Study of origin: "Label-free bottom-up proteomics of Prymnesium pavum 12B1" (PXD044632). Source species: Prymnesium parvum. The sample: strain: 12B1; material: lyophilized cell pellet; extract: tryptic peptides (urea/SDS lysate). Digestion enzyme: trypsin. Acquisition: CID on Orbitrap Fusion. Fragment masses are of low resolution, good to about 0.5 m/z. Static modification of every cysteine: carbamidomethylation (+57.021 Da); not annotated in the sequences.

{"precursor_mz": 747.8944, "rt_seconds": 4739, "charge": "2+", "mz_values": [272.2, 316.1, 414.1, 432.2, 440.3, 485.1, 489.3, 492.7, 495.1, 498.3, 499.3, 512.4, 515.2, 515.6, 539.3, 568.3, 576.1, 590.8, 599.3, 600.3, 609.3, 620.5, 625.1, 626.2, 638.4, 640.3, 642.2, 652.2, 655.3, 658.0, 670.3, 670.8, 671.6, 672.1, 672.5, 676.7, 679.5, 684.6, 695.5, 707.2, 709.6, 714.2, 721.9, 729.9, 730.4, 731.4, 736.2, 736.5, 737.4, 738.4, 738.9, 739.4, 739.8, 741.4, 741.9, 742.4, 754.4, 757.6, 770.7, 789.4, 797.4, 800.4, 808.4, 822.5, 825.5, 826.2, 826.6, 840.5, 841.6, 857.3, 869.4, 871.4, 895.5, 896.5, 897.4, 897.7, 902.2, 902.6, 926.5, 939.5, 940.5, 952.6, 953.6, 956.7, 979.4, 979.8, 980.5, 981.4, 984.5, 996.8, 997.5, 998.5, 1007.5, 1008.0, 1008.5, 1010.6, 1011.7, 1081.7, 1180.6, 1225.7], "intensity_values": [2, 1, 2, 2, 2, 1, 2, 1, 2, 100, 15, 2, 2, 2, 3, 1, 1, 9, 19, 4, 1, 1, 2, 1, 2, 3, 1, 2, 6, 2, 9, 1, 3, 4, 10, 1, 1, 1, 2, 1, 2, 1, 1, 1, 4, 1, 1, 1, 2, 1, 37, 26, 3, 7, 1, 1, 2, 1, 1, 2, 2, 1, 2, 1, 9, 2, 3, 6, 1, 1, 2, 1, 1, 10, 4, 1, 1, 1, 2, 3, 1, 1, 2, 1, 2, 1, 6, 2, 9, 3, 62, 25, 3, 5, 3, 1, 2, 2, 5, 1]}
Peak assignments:
mz,ion
498.3,y_4
599.3,y_5 +T
670.3,y_6 +A
741.4,y_7 +A
840.5,y_8 +V
939.5,y_9 +V
1081.7,y_11 +AA
655.3,b_7
754.4,b_8 +V
825.5,b_9 +A
896.5,b_10 +A
997.5,b_11 +T
539.3,b_6-NH3
638.4,b_7-NH3
737.4,b_8-NH3
808.4,b_9-NH3
979.4,b_11-H2O
980.5,b_11-NH3
738.9,precursor-H2O++
499.3,y_4 M+1
600.3,y_5 M+1
738.4,b_8-NH3 M+1
841.6,y_8 M+1
897.4,b_10 M+1
940.5,y_9 M+1
981.4,b_11-NH3 M+1
998.5,b_11 M+1
Best hit: NDALAAVVAATPPER
Confidence: very strong
Close rivals: none in contention
Modified residues: none | Molecular formula: C64H107N19O22 | Calculated monoisotopic mass: 1493.7838 Da | Precursor error: -6.4 ppm | Explained intensity: 66% | Bonds covered: 7 of 14 | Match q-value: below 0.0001 | Protein: Uncharacterized protein (AB1Y20_018856, A0AB34JQX4) | Organism: Prymnesium parvum